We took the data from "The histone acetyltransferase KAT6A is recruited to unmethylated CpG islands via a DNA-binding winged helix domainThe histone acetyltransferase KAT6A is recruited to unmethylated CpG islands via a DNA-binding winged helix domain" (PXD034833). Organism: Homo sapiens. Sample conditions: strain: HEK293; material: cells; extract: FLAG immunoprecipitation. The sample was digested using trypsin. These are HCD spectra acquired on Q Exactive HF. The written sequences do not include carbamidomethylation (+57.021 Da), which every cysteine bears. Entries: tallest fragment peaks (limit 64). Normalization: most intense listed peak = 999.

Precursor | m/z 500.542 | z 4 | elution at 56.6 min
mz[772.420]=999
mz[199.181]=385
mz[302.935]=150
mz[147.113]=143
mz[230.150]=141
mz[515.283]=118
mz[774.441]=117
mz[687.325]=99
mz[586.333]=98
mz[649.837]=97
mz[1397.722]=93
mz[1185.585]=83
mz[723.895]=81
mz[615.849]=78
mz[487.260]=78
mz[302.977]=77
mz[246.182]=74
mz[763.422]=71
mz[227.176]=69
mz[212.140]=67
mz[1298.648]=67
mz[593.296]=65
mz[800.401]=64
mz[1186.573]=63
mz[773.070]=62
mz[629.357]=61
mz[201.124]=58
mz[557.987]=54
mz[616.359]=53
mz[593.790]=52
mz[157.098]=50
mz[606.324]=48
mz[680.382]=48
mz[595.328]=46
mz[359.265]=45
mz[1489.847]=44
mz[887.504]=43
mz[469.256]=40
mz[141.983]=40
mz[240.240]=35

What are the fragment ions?
147.113: y1 +K
246.182: y2 +V
359.265: y3 +L
615.849: y11++
680.382: y12++ +E
723.895: y13++ +S
772.420: y14++ +P
515.283: y14+++
557.987: y15+++ +K
629.357: y17+++ +IT
227.176: b2 +LI
763.422: b14++
199.181: a2
212.140: int TK-H2O
230.150: int TK

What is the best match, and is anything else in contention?
LITKPSEGTTLRVEDLVK
Estimated probability: 0.99

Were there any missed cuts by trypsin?
1, after R12.

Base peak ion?
For m/z 772.420, the assignment is y14++: the last 14 residues (PSEGTTLRVEDLVK), charge 2+.

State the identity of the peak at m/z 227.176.
m/z 227.176: b2, the first 2 residues (LI), charge 1+.

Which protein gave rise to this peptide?
Double-strand break repair protein MRE11 (MRE11, P49959), residues 417 to 434.